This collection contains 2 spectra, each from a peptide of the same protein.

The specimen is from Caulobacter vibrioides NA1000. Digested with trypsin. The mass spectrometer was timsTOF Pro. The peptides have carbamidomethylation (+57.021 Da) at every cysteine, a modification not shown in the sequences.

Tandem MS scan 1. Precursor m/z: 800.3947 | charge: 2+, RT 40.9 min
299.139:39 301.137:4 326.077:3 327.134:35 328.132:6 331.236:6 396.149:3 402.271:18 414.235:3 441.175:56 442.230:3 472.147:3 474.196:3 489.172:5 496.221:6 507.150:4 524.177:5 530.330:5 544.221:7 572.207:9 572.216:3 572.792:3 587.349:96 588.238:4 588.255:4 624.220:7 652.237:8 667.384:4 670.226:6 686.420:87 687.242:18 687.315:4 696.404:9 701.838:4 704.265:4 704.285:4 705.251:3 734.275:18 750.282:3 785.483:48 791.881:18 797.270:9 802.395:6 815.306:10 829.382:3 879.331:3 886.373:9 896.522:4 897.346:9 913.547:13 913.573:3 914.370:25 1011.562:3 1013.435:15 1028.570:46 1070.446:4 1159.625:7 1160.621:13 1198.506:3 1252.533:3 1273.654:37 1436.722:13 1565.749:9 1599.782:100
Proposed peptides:
* YYNMDQVVGQALAK - secure
Peak labels: y_3 +LAK (331.236) | y_4 +A (402.271) | y_5 +Q (530.330) | y_6 +G (587.349) | y_7 +V (686.420) | y_8 +V (785.483) | y_9 +Q (913.547) | y_10 +D (1028.570) | y_11 +M (1159.625) | y_12 +N (1273.654) | y_13 +Y (1436.722) | b_2 +YY (327.134) | b_3 +N (441.175) | b_4 +M (572.216) | b_5 +D (687.242) | b_6 +Q (815.306) | b_7 +V (914.370) | b_8 +V (1013.435) | b_9 +G (1070.446) | b_10 +Q (1198.506) | y_9-NH3 (896.522) | y_10-NH3 (1011.562) | b_5-NH3 (670.226) | b_7-NH3 (897.346) | b_11-NH3 (1252.533) | a_2 (299.139) | a_4 (544.221) | a_7 (886.373) | p-NH3(2+) (791.881) | p (1599.782) | internal DQVV (442.230) | internal NMDQ (489.172) | internal YNMD (524.177)

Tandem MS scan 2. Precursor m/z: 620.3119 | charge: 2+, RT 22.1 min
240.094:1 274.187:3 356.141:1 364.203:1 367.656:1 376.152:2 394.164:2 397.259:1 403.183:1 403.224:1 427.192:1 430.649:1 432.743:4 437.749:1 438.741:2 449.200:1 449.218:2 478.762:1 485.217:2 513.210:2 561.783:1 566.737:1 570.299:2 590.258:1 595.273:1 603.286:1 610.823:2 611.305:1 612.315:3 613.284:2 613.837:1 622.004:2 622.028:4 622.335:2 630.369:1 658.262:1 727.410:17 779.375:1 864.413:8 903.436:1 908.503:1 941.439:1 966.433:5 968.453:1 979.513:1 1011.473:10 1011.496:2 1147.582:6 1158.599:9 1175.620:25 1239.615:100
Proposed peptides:
* M(ox)LDHPNIEVR - secure
Peak labels: y_2 +VR (274.187) | y_3 +E (403.224) | y_5 +NI (630.369) | y_6 +P (727.410) | y_6(2+) (364.203) | y_7(2+) +H (432.743) | y_8 +D (979.513) | b_3 +M(ox)LD (376.152) | b_4 +H (513.210) | b_8 (966.433) | a_4 (485.217) | p-H2O(2+) (611.305) | p (1239.615)

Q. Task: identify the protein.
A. UDP-galactopyranose mutase (CCNA_00465, A0A0H3C4Q9).

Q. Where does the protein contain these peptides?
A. MLDHPNIEVR (208-217), YYNMDQVVGQALAK (350-363).

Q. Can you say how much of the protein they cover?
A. Together they cover 24 out of 370 residues (6%).